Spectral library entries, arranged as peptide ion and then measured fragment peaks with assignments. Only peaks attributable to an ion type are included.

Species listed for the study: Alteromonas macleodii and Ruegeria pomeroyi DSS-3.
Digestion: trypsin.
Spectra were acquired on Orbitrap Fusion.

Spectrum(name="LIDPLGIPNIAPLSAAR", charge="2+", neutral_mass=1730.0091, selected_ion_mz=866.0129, masses=np.array([1009.580, 268.166, 609.362, 383.192, 381.251, 1179.687, 722.446, 614.364, 183.149, 199.181, 211.145, 685.401, 342.203, 175.119, 1389.828, 1122.672, 326.170, 212.103, 227.175, 171.113, 992.557, 284.198, 325.187, 597.334, 213.087, 396.225, 505.292]), heights=np.array([100, 19, 16, 14, 13, 11, 10, 9, 9, 9, 8, 7, 6, 6, 6, 4, 4, 4, 4, 4, 4, 3, 2, 2, 2, 2, 2]), ion=["y10", "internal PLG", "b6", "internal DPLG", "internal PLGI", "y12", "b7", "y6", "internal PL-CO", "a2", "internal PL", "y7", "b3", "y1", "y14", "y11", "internal IDP", "internal PN", "b2", "internal LG", "y10-NH3", "internal LGI", "internal IPN", "y6-NH3", "internal DP", "internal PNIA", "y10(2+)"])
Reliability: 99%

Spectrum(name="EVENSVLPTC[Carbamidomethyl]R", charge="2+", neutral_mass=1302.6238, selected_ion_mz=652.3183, masses=np.array([533.249, 646.331, 201.123, 832.440, 745.400, 946.475, 229.118, 175.118, 1075.521, 211.107, 541.224, 516.221, 226.082, 244.092, 313.113, 515.238, 301.150, 340.150, 929.453, 335.149, 331.123, 202.081, 158.092]), heights=np.array([100, 75, 54, 28, 26, 25, 25, 24, 23, 17, 14, 11, 7, 7, 5, 5, 4, 4, 4, 3, 3, 3, 3]), ion=["y4", "y5", "a2", "y7", "y6", "y8", "b2", "y1", "y9", "b2-H2O", "b5-H2O", "y4-NH3", "internal EN-H2O", "internal EN", "internal ENS-H2O", "y4-H2O", "internal NSV", "b3-H2O", "y8-NH3", "y2", "internal ENS", "internal NS", "y1-NH3"])
Reliability: 99%

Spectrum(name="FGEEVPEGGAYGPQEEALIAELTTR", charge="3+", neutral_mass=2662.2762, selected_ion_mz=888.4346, masses=np.array([690.379, 803.463, 562.252, 619.342, 916.552, 463.182, 175.119, 490.299, 987.586, 534.257, 334.139, 377.215, 412.182, 316.114, 1116.623, 575.246, 1245.672, 276.167, 415.183, 358.164, 341.146]), heights=np.array([100, 76, 42, 40, 37, 31, 31, 30, 26, 24, 21, 21, 21, 19, 17, 17, 16, 14, 14, 13, 12]), ion=["y6", "y7", "b5", "y5", "y8", "b4", "y1", "y4", "y9", "a5", "b3", "y3", "internal GPQE", "internal GEE", "y10", "internal PEGGAY", "y11", "y2", "internal GEEV", "internal EEV", "internal PEGG"])
Reliability: 99%